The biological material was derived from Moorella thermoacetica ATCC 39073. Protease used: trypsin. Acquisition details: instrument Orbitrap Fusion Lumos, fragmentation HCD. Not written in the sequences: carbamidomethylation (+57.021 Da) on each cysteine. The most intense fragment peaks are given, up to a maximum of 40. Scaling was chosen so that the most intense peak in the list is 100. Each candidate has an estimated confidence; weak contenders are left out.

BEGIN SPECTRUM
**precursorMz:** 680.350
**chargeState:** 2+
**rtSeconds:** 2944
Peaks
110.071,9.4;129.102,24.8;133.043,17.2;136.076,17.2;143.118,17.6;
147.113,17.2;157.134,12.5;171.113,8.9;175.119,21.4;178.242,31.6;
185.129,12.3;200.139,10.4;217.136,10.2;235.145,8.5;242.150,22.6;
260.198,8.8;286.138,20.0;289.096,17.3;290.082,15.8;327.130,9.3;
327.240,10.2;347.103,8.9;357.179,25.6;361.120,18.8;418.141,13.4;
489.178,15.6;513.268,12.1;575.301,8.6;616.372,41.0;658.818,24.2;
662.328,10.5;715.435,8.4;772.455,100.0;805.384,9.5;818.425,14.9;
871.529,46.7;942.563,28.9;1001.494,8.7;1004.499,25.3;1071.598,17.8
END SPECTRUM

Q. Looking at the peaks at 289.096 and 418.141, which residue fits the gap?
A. The match is glutamate (E): gap 129.045, residue mass 129.043.

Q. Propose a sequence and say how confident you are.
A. AGCEAVGVGGELIK [0.99]

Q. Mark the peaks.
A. 147.113 is y1, 260.198 is y2, 616.372 is y6, 715.435 is y7, 772.455 is y8, 871.529 is y9, 942.563 is y10, 1071.598 is y11, 289.096 is b3, 418.141 is b4, 489.178 is b5, 129.102 is y1-H2O, 143.118 is int(AV-CO), 171.113 is int(AV), 290.082 is int(CE), 347.103 is int(GCE), 357.179 is int(EAVG), 361.120 is int(CEA), 133.043 is Imm-C(cam)

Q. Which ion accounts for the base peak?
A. m/z 772.455 = y8; the last 8 residues (GVGGELIK), charge 1+.

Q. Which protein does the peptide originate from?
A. 2-keto-3-deoxy-phosphogluconate aldolase (Moth_0420, Q2RLD8), residues 174 to 187; the same sequence is also encoded elsewhere (other genes: 1).

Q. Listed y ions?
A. y1, y2, y6, y7, y8, y9, y10 and y11.

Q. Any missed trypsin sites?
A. None present.